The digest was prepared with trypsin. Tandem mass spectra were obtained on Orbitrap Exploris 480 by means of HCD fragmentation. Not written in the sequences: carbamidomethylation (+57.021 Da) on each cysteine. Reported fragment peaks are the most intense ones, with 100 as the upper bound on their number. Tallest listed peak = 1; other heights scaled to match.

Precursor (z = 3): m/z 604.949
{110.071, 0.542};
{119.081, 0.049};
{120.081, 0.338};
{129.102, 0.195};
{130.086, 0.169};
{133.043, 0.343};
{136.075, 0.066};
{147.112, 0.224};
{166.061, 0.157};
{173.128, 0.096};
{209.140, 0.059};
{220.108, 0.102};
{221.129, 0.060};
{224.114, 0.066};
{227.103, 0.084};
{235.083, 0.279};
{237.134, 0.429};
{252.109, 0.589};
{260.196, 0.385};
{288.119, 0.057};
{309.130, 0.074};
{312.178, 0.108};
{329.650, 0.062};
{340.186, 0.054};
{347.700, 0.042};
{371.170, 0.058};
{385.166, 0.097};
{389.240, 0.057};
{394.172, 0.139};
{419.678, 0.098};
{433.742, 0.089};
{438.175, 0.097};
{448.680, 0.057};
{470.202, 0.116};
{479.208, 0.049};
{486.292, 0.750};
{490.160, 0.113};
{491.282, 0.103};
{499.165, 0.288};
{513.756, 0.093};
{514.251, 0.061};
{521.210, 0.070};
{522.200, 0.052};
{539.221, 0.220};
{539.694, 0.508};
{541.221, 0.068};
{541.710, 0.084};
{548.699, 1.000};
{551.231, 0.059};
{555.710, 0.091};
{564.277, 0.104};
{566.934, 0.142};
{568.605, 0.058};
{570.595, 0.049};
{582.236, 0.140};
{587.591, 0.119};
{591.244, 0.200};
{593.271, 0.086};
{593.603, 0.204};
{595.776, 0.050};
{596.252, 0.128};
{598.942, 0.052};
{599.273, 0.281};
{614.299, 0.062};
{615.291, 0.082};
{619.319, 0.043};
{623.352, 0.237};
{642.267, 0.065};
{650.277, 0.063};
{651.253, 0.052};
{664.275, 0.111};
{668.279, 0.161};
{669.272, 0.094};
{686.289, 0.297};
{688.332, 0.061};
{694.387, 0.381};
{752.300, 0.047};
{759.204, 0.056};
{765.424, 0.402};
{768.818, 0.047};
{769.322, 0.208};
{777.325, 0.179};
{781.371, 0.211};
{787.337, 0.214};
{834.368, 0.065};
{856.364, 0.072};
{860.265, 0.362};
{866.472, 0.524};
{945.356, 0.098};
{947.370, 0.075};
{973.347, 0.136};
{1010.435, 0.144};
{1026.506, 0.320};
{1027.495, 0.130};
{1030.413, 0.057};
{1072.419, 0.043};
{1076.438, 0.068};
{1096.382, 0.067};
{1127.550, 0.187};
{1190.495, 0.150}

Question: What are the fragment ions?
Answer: [(147.112, "y1+ +K"), (260.196, "y2+ +L"), (389.240, "y3+ +E"), (486.292, "y4+ +P"), (623.352, "y5+ +H"), (312.178, "y5++"), (694.387, "y6+ +A"), (347.700, "y6++"), (765.424, "y7+ +A"), (866.472, "y8+ +T"), (433.742, "y8++"), (1026.506, "y9+ +C"), (513.756, "y9++"), (1127.550, "y10+ +T"), (564.277, "y10++"), (688.332, "y12++ +TF"), (781.371, "y14++ +GE"), (566.934, "y15+++ +H"), (252.109, "b2+ +NH"), (309.130, "b3+ +G"), (438.175, "b4+ +E"), (539.221, "b5+ +T"), (686.289, "b6+ +F"), (787.337, "b7+ +T"), (394.172, "b7++"), (947.370, "b8+ +C"), (1190.495, "b11+ +TAA"), (664.275, "b12++ +H"), (777.325, "b14++ +PE"), (129.102, "y1-H2O+"), (130.086, "y1-NH3+"), (235.083, "b2-NH3+"), (521.210, "b5-H2O+"), (522.200, "b5-NH3+"), (668.279, "b6-H2O+"), (769.322, "b7-H2O+"), (385.166, "b7-H2O++"), (1030.413, "b9-H2O+"), (551.231, "b10-H2O++"), (768.818, "b14-NH3++"), (224.114, "a2+"), (598.942, "precursor-H2O+++"), (599.273, "precursor-NH3+++"), (227.103, "int. PE"), (288.119, "int. GET"), (340.186, "int. PEL"), (110.071, "immonium H"), (120.081, "immonium F"), (133.043, "immonium C(cam)")]

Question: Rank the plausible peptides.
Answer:
1. NHGETFTCTAAHPELK	high